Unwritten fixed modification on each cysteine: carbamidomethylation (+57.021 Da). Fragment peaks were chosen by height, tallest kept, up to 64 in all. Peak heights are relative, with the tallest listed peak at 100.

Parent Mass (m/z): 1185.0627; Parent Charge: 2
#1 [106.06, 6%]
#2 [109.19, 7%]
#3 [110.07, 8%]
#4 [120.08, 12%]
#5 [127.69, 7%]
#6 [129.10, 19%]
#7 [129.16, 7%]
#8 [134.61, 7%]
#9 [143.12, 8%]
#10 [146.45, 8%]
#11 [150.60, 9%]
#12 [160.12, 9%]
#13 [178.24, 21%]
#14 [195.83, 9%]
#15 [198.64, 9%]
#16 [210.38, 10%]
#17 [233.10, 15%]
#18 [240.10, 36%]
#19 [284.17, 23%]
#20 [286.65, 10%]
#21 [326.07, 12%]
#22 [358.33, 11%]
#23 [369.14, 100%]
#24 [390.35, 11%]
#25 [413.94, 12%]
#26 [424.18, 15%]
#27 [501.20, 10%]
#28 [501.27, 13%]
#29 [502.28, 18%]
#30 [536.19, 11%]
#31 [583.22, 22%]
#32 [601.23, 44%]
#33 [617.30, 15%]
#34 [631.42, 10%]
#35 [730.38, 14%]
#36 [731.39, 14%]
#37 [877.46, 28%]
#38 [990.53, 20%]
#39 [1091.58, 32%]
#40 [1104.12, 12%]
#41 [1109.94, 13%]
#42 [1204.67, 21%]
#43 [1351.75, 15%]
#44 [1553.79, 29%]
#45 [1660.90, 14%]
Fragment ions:
m/z 284.17: y2 +HK
m/z 502.28: y4 +AF
m/z 617.30: y5 +D
m/z 730.38: y6 +I
m/z 877.46: y7 +F
m/z 990.53: y8 +L
m/z 1091.58: y9 +T
m/z 1204.67: y10 +I
m/z 1351.75: y11 +F
m/z 1553.79: y13 +SD
m/z 240.10: b2 +[Glu->pyro-Glu]-EQ
m/z 369.14: b3 +E
m/z 601.23: b5 +MT
m/z 129.10: y1-18
m/z 583.22: b5-18
m/z 233.10: MT internal
m/z 110.07: immonium H
m/z 120.08: immonium F
Ranked matches: {"[Glu->pyro-Glu]-EQEMTSQSDFITLFIDAFHK": 0.75, "other": 0.25}
Precursor neutral mass: 2368.111 Da

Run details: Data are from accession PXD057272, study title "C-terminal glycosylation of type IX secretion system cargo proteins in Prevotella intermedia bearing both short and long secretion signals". The material is from Prevotella intermedia ATCC 25611 = DSM 20706. Sample conditions: strain: ATCC 25611; medium: brain-heart infusion and tryptic soy broth with hemin, vitamin K and cysteine; time: 24 h growth. The enzyme used for digestion was trypsin. The mass spectrometer used for acquisition was Orbitrap Fusion Lumos.